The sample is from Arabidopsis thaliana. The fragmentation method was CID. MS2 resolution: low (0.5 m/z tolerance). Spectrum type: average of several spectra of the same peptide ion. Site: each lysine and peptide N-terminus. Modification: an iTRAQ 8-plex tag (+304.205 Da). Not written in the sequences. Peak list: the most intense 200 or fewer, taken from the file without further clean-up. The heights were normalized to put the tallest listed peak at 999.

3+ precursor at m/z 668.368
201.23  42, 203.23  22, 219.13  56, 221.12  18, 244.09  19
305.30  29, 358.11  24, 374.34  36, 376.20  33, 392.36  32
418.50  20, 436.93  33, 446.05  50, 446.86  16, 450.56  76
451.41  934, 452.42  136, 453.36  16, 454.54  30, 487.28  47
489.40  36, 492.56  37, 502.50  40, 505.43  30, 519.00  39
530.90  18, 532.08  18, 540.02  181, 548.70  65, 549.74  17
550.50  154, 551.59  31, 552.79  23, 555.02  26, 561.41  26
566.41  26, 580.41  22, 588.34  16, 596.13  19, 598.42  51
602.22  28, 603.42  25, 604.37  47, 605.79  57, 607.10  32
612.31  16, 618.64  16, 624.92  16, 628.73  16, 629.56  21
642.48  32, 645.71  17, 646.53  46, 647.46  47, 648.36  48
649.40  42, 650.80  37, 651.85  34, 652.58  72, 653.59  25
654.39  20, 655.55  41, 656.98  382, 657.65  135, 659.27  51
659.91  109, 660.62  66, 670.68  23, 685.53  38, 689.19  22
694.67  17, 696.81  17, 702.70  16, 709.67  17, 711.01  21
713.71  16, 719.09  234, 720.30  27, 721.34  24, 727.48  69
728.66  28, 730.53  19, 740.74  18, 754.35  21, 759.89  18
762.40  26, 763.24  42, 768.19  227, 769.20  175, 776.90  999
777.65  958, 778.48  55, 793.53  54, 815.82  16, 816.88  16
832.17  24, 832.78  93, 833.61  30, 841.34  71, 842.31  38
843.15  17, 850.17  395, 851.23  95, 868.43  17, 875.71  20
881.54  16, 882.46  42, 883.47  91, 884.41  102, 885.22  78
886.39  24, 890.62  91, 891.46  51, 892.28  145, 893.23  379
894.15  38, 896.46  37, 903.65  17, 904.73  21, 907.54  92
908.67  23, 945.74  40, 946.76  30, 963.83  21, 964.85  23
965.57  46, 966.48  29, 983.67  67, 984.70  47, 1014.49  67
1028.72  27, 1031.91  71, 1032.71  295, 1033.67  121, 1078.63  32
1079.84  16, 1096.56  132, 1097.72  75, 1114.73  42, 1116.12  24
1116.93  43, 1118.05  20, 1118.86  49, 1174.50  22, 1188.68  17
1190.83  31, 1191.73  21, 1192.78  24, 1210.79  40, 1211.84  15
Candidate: ALDYDTLNENVK [80%]; ALDYESLNENVK [10%]
Peak assignments (top candidate): 451.41 (y1); 550.50 (y2); 793.53 (y4); 907.54 (y5); 376.20 (b1); 489.40 (b2); 604.37 (b3); 882.46 (b5); 983.67 (b6); 1096.56 (b7); 1210.79 (b8); 776.90 (b11^2); 890.62 (y5-NH3); 540.02 (b7-H2O^2); 768.19 (b11-H2O^2); 452.42 (y1 iso1); 551.59 (y2 iso1); 891.46 (y5-NH3 iso1); 908.67 (y5 iso1); 984.70 (b6 iso1); 1097.72 (b7 iso1); 1211.84 (b8 iso1)